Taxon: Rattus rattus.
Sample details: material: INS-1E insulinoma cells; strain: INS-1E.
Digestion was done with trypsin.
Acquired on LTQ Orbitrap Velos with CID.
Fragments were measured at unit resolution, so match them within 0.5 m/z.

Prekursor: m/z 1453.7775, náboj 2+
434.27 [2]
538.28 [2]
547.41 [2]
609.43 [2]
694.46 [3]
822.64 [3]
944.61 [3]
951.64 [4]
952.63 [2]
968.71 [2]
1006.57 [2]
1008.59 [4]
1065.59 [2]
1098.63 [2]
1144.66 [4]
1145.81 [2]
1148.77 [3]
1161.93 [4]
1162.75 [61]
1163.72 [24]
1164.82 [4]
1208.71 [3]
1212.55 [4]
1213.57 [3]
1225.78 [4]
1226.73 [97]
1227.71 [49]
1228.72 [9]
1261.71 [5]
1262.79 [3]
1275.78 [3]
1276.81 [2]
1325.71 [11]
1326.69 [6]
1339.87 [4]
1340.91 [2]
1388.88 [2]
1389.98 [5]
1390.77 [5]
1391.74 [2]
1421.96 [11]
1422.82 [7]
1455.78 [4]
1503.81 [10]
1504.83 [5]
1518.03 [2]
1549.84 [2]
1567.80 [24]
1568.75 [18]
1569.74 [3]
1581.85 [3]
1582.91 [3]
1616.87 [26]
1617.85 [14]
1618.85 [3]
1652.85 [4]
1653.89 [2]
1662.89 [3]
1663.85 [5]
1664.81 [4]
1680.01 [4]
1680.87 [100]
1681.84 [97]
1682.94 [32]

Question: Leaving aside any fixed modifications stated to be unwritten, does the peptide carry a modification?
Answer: Yes, the peptide bears an iTRAQ 8-plex tag on the N-terminus, oxidation on M6, oxidation on M15 and an iTRAQ 8-plex tag on K19.

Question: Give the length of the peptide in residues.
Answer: Length: 19 residues.

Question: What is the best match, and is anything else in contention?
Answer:
* (+304.21)-ELFQEM(+15.99)NIELIPPYM(+15.99)IASK(+304.21): 99%

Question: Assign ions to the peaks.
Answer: 1680.87 b11; 1226.73 y8; 1681.84 b11 M+1; 1227.71 y8 M+1; 1567.80 b10; 1568.75 b10 M+1; 1325.71 b8; 1326.69 b8 M+1; 1663.85 b11-NH3; 1339.87 y9; 951.64 b5; 1652.85 a11; 1212.55 b7; 1664.81 b11-NH3 M+1; 822.64 b4; 1208.71 y8-H2O; 1581.85 y11; 694.46 b3; 1662.89 b11-H2O; 1213.57 b7 M+1; 1582.91 y11 M+1; 547.41 b2; 1098.63 b6; 538.28 y2; 1340.91 y9 M+1; 609.43 y3; 1549.84 b10-H2O; 952.63 b5 M+1

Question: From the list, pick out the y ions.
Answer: y2, y3, y8, y9 and y11.

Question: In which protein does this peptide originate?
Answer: Actin-like protein 6A (Actl6a, Q4KM87, Rattus norvegicus), residues 208 to 226 (shared; other genes: 1).

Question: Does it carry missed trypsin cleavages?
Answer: None.

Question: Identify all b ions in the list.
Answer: b2, b3, b4, b5, b6, b7, b8, b10 and b11.